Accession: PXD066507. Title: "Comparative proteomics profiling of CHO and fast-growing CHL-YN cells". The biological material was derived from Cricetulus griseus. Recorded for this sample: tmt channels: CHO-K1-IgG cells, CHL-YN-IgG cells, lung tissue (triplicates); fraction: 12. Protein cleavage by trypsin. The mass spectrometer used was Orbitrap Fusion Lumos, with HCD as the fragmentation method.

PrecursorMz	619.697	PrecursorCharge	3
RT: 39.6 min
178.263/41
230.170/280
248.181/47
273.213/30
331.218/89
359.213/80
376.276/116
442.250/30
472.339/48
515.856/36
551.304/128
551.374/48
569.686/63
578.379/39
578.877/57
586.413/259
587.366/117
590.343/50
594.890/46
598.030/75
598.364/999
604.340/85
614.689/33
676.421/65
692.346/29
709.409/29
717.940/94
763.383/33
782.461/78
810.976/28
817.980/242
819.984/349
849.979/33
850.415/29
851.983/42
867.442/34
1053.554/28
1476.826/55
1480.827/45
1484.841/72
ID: (tmt)-EM(ox)YSASK(tmt)PLK(tmt) 99%
Chemical formula: C75[13C]12H144N15[15N]3O23S
Share of listed intensity explained: 54%
Cleavages seen: 8 of 9
From protein: Adenosylhomocysteinase (Ahcy, G3HAN8)
Residues: 37-46
Stretches of unproven order: P8-L9
Annotation: 376.276 y1 +K(tmt), 586.413 y3 +PL, 472.339 y4^2+ +K(tmt), 515.856 y5^2+ +S, 551.374 y6^2+ +A, 594.890 y7^2+ +S, 676.421 y8^2+ +Y, 359.213 b1 +(tmt)-E, 442.250 b2-CH4SO, 692.346 b4-CH4SO, 763.383 b5-CH4SO, 850.415 b6-CH4SO, 331.218 a1, 598.364 precursor-CH4SO^3+, 230.170 cleaved tag